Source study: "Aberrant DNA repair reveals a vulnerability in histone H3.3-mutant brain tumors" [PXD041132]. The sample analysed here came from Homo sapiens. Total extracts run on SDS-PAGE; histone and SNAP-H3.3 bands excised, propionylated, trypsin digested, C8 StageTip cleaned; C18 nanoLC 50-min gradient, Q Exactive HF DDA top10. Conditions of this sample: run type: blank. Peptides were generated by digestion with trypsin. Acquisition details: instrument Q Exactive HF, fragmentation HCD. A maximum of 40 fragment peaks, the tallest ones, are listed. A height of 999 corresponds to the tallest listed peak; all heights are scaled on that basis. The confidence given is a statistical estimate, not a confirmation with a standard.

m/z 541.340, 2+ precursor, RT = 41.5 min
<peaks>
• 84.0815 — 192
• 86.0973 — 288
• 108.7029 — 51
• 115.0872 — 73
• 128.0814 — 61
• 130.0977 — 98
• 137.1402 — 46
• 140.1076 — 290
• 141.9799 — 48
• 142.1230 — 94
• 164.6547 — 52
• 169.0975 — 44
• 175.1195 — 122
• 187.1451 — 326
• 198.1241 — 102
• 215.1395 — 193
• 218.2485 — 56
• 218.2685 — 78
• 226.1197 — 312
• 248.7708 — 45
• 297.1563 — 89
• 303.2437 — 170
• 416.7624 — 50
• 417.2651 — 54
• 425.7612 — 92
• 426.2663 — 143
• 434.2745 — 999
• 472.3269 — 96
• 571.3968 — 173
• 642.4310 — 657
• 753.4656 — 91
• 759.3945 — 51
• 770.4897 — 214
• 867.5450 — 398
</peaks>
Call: LTPQAVK(prop)IR, 90%
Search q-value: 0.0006
From protein: Eukaryotic translation initiation factor 2 subunit 1 (EIF2S1, P05198)
Location: 184-192
Organism: Homo sapiens
Observed mass: 1080.665 Da
Order not fixed by the main ion series: L1-T2, K7-I8
Fragment ions: {"imm. L/I": 86.0973, "y1": 175.1195, "a2": 187.1451, "internal PQ-CO": 198.1241, "b2": 215.1395, "internal PQ": 226.1197, "internal PQA": 297.1563, "y7-NH3++": 425.7612, "y7++": 434.2745, "y3": 472.3269, "y4": 571.3968, "y5": 642.4310, "y6-NH3": 753.4656, "y6": 770.4897, "y7": 867.5450}